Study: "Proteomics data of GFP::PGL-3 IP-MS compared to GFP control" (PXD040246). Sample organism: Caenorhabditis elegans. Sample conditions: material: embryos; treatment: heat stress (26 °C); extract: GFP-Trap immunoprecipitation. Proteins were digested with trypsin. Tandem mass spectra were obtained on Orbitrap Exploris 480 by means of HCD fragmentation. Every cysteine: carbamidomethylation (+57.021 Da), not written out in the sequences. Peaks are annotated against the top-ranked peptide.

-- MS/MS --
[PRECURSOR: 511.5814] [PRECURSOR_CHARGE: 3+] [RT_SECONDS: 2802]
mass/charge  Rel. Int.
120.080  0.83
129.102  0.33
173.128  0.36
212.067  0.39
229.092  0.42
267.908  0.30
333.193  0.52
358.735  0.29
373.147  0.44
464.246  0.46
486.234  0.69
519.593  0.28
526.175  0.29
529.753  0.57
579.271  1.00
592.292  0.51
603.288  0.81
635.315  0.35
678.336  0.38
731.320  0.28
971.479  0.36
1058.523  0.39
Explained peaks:
333.193 y2+
592.292 y4+
971.479 y7+
486.234 y7++
1058.523 y8+
529.753 y8++
603.288 y9++
229.092 b2+
129.102 y1-H2O+
212.067 b2-NH3+
120.080 imm. F
Putative peptide: NNVFSELHCVWK - secure
Modifications: only the fixed ones
Formula: C69H101N19O19S
Mass error: -1.2 ppm
Explained intensity: 57%
Cleavages seen: 6 of 11
Protein: VWFA domain-containing protein (vwa-8, Q19346)
Protein's organism: Caenorhabditis elegans
Precursor neutral mass: 1531.722 Da